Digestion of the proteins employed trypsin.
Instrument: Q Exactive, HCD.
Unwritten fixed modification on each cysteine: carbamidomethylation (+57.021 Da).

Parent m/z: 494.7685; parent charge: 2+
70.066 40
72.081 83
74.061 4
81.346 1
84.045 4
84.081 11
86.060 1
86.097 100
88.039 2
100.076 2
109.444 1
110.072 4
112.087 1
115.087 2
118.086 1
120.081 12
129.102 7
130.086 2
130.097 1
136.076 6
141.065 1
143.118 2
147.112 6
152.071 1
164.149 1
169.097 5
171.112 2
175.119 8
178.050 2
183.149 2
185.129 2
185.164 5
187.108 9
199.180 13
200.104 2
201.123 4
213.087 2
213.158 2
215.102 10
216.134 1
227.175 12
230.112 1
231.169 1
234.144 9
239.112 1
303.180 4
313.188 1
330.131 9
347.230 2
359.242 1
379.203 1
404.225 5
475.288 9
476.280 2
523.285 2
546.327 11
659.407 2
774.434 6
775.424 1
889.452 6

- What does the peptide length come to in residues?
  Its length is 10 residues.

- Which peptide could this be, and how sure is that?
  VDDLAGALSK
Confidence in the match: confident
Alternative assignments: -

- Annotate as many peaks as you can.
  y1 (147.112) | y2 (234.144) | y3 (347.230) | y5 (475.288) | y6 (546.327) | y7 (659.407) | y8 (774.434) | y9 (889.452) | b2 (215.102) | b3 (330.131) | y1-H2O (129.102) | y1-NH3 (130.086) | y2-H2O (216.134) | y8-NH3²⁺ (379.203) | a2 (187.108) | int(LA) (185.129) | int(AGA) (200.104) | int(LS) (201.123) | int(LAGA) (313.188) | V immonium (72.081) | K-NH3 immonium (84.081) | L/I immonium (86.097) | D immonium (88.039)

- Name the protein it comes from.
  Putative hemoglobin alpha (B5G3P8), residues 74 to 83; the same sequence is also encoded elsewhere (other genes: 1).